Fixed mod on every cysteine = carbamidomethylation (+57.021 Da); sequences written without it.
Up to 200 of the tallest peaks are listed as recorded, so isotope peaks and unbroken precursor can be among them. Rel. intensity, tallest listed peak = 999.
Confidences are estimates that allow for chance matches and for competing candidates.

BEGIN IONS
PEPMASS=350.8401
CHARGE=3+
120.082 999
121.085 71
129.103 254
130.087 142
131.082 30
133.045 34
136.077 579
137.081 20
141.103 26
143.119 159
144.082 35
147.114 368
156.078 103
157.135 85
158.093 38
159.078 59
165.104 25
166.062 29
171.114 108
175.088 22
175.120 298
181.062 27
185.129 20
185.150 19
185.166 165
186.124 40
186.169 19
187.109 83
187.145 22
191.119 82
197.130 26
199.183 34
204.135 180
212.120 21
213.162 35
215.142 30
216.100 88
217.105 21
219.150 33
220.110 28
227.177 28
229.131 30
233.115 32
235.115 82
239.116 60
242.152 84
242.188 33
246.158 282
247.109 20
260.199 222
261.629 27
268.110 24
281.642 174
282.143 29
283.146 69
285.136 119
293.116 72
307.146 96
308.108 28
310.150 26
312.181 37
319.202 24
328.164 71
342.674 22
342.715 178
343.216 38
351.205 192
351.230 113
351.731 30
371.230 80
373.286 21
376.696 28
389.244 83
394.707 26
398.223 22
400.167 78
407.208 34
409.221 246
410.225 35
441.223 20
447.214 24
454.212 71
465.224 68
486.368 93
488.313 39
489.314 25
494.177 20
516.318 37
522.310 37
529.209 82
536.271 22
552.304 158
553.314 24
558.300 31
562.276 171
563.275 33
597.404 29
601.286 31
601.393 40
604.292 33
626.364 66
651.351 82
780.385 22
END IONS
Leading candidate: DFHEIYAR [99%]
Chemical formula: C48H67N13O14 | Calculated monoisotopic mass: 1049.4930 Da | Precursor mass error: +5.2 ppm | Backbone bonds with an ion: 6 of 7 | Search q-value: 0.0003 | Measured neutral mass: 1049.498 Da | Order not shown by the fragments: D1-F2
Fragment annotation:
- 120.08: imm F
- 136.08: imm Y
- 175.12: y1
- 246.16: y2
- 409.22: y3
- 651.35: y5
- 529.21: b4
- 400.17: b3
- 121.09: imm F isotope
- 158.09: y1-NH3
- 522.31: y4
- 410.23: y3 isotope
- 229.13: y2-NH3
- 394.71: y6++
- 137.08: imm Y isotope

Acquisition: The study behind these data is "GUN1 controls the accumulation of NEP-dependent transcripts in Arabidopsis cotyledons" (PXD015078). Biological source: Arabidopsis thaliana. Experimental condition: strain: Col-0; genotype: wild type; material: seedlings (cotyledons); treatment: lincomycin; time: 6 days after sowing; extract: soluble protein fraction. Peptides were generated by digestion with trypsin. Analysis was carried out on Q Exactive.